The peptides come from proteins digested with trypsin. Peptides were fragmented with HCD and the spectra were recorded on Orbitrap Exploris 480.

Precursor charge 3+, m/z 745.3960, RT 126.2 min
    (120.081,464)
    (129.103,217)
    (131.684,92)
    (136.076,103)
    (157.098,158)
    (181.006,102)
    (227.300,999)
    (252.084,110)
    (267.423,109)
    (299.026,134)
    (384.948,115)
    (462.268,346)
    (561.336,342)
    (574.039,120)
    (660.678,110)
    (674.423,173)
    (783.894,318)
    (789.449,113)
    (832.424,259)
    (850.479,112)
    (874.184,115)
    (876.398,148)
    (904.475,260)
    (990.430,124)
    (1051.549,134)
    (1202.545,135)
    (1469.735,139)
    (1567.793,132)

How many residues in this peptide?
Peptide length = 21 residues.

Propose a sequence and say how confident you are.
GVLLTSPPPSFSFDDLVSSLR
P(correct): 0.99

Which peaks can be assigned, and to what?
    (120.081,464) imm(F)
    (129.103,217) a2
    (131.684,92) ?
    (136.076,103) ?
    (157.098,158) b2
    (181.006,102) ?
    (227.300,999) ?
    (252.084,110) ?
    (267.423,109) ?
    (299.026,134) ?
    (384.948,115) ?
    (462.268,346) y4
    (561.336,342) y5
    (574.039,120) ?
    (660.678,110) ?
    (674.423,173) y6
    (783.894,318) y14^2
    (789.449,113) y7
    (832.424,259) y15^2
    (850.479,112) ?
    (874.184,115) ?
    (876.398,148) ?
    (904.475,260) y8
    (990.430,124) ?
    (1051.549,134) y9
    (1202.545,135) ?
    (1469.735,139) y13
    (1567.793,132) ?